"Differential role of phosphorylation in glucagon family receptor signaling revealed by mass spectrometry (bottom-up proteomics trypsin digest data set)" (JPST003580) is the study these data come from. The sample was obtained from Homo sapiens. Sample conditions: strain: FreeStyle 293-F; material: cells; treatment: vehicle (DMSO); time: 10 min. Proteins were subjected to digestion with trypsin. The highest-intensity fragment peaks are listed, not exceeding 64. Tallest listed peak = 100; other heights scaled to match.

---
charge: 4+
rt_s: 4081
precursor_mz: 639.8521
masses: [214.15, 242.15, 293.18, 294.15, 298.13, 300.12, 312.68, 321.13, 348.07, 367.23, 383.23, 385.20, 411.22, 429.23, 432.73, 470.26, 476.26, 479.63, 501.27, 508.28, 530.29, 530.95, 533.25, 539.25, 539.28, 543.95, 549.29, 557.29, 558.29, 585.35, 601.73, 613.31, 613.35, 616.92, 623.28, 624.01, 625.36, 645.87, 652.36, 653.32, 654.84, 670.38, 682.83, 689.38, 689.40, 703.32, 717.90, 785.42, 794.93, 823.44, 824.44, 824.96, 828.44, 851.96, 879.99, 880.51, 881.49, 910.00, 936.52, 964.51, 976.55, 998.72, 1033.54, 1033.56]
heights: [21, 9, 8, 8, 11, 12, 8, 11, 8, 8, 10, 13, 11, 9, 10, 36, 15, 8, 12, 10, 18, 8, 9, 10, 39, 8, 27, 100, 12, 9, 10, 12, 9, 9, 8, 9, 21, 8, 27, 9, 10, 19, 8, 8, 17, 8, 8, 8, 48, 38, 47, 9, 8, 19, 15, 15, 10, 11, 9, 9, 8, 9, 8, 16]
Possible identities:
* [Carbamidomethyl]-ALLDSLQLGPDSLTVHLIHEVTK [uncertain, 40%]
* other [uncertain, 60%]
Matched peaks: y4 at 476.26; y8 at 976.55; y14++ at 794.93; y14+++ at 530.29; y15++ at 823.44; y15+++ at 549.29; y16++ at 879.99; b2 at 242.15; b4 at 470.26; b5 at 557.29; b6 at 670.38; b5-H2O at 539.28; b6-H2O at 652.36; int(PDS) at 300.12; int(LLDS) at 429.23; int(PDSLTV) at 613.31